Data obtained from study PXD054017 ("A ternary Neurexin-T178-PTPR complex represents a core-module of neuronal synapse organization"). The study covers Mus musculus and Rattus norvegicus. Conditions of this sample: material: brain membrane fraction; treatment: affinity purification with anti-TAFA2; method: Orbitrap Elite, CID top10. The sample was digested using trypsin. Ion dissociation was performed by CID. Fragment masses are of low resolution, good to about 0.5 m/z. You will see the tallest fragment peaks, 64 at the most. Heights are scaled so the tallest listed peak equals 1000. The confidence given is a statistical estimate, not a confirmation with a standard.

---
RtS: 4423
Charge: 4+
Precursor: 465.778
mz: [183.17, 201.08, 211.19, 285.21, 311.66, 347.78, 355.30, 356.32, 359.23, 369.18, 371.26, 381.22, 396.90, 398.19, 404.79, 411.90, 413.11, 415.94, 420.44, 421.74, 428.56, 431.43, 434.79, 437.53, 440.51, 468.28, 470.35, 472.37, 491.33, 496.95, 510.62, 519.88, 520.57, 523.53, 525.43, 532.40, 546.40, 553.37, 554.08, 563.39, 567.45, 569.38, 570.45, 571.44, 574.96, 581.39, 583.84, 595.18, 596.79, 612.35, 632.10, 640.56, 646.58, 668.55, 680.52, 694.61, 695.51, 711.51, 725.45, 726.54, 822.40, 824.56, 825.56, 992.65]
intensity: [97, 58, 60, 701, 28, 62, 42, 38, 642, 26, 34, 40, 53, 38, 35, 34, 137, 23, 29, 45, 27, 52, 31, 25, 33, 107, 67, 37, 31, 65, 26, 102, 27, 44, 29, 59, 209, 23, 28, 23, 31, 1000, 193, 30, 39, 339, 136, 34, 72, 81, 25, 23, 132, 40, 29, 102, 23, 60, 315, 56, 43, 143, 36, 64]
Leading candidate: LSPAVLLQGLAEVPIPSR
How sure: 0.99
Elemental formula: C85H146N22O24 | Calculated monoisotopic mass: 1859.0880 Da | Explained intensity: 62% | Backbone bonds with an ion: 13 of 17 | Precursor neutral mass: 1859.083 Da | Stretches of unproven order: L1-S2, P3-A4, P16-R18
Identified fragments:
- 569.38: y5
- 285.21: y5++
- 359.23: y3
- 581.39: b6
- 570.45: y5 M+1
- 583.84: y11++
- 646.58: b13++
- 468.28: b5
- 694.61: b7
- 519.88: y10++
- 183.17: b2-H2O
- 992.65: b10
- 532.40: b11++
- 201.08: b2
- 668.55: y6
- 472.37: y4
- 491.33: y9++
- 369.18: b4
- 640.56: y12++
- 695.51: b7 M+1
- 563.39: b6-H2O